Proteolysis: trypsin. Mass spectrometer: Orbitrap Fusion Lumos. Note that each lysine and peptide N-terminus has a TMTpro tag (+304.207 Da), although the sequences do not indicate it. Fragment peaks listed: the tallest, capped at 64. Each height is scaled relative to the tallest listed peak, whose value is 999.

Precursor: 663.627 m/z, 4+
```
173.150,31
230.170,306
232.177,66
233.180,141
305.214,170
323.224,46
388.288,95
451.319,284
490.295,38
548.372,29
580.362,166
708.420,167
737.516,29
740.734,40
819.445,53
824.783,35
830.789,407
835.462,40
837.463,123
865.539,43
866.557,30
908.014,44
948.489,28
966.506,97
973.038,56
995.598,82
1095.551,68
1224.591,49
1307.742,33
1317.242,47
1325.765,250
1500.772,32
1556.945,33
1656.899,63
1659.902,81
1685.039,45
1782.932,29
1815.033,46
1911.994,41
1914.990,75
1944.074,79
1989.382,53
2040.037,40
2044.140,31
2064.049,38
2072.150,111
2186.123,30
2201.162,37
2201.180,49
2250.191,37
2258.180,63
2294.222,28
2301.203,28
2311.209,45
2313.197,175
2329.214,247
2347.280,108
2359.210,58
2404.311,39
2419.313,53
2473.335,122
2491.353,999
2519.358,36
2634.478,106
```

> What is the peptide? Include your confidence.
KEEKEEEEQEK - secure

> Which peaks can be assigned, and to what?
* 451.32 = y1
* 580.36 = y2
* 708.42 = y3
* 837.46 = y4
* 966.51 = y5
* 1095.55 = y6
* 1224.59 = y7
* 1656.90 = y8
* 1914.99 = y10
* 737.52 = b1
* 866.56 = b2
* 995.60 = b3
* 1556.95 = b5
* 1815.03 = b7
* 908.01 = b7++
* 1944.07 = b8
* 2201.18 = b10
* 819.45 = y4-H2O
* 948.49 = y5-H2O
* 305.21 = whole tag

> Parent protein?
Caldesmon 1 (Cald1, E9QA15), residues 185 to 195.

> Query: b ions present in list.
b1, b2, b3, b5, b7, b8 and b10.